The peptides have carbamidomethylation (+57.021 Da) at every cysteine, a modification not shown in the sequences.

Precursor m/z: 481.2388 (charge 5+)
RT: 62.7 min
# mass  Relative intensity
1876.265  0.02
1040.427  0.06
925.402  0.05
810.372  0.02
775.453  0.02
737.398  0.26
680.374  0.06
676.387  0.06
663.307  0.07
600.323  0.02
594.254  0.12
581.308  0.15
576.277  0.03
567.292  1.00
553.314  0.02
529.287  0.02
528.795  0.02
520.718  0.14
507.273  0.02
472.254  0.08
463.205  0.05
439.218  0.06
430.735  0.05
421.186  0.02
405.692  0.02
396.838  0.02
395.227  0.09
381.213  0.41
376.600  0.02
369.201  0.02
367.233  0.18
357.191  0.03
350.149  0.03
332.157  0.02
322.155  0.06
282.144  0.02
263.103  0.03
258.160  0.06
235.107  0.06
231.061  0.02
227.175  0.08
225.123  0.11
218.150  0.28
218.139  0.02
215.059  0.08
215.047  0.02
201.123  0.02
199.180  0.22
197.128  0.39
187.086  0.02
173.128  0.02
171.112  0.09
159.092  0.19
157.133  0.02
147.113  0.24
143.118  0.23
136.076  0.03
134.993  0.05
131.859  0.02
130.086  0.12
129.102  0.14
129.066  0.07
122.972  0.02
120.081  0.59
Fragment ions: 147.113 -> y1 +K | 439.218 -> y3 +YE | 576.277 -> y4 +H | 663.307 -> y5 +S | 332.157 -> y5^2 | 810.372 -> y6 +F | 405.692 -> y6^2 | 925.402 -> y7 +D | 463.205 -> y7^2 | 1040.427 -> y8 +D | 520.718 -> y8^2 | 594.254 -> y9^2 +F | 227.175 -> b2 +II | 129.102 -> y1-H2O | 130.086 -> y1-NH3 | 367.233 -> b4-H2O | 199.180 -> a2 | 120.081 -> imm F | 136.076 -> imm Y
Candidate peptides:
1. IIASYKHTTSIFDDFSHYEK	0.90
Modified residues: none; Molecular formula: C111H160N26O34; Monoisotopic mass: 2401.1590 Da; Share of listed intensity explained: 34%; Cleavages seen: 9 of 19; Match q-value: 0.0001; Observed mass: 2401.158 Da; Order not fixed by the main ion series: A3-I11, Y18-E19

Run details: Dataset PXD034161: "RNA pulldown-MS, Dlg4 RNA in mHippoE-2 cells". Sample: Mus musculus. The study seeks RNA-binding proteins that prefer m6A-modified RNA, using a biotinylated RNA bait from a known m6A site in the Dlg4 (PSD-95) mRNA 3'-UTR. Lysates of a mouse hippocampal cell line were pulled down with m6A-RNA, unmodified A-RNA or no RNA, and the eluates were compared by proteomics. Digested with trypsin. Acquired on Q Exactive HF.